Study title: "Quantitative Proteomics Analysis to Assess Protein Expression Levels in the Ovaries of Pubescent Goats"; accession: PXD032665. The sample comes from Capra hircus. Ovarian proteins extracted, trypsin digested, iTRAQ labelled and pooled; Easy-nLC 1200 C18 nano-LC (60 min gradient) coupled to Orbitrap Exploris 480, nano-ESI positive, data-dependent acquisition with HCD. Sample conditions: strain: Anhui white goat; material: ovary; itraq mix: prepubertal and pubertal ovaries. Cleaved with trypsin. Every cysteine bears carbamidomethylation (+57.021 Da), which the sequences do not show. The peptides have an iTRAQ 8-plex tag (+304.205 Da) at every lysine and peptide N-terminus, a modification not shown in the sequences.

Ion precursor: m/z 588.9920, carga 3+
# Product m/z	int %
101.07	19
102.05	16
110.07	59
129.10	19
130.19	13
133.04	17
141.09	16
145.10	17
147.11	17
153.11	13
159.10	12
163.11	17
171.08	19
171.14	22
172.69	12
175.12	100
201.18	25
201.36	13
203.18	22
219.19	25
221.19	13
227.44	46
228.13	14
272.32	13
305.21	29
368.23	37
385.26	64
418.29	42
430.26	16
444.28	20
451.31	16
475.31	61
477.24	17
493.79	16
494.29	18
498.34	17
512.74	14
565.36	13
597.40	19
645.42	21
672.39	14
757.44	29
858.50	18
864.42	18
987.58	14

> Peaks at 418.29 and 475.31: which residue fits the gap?
Spacing 57.02 -> glycine (G), residue mass 57.02.

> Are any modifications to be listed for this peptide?
Yes, the peptide carries oxidation on M5.

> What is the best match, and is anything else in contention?
1) LGIGM(+15.99)DTCVIPLR (0.99)

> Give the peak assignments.
133.04,imm(C(cam))
175.12,y_1
305.21,intact tag
368.23,y_3-NH3
385.26,y_3
418.29,b_1
475.31,b_2
498.34,y_4
597.40,y_5
645.42,b_4
757.44,y_6
858.50,y_7

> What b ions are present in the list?
b1, b2 and b4.

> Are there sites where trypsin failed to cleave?
No site was missed.

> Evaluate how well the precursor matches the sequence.
The calculated m/z is 588.9933, so the error is -2.2 ppm.

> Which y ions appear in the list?
y1, y3, y4, y5, y6 and y7.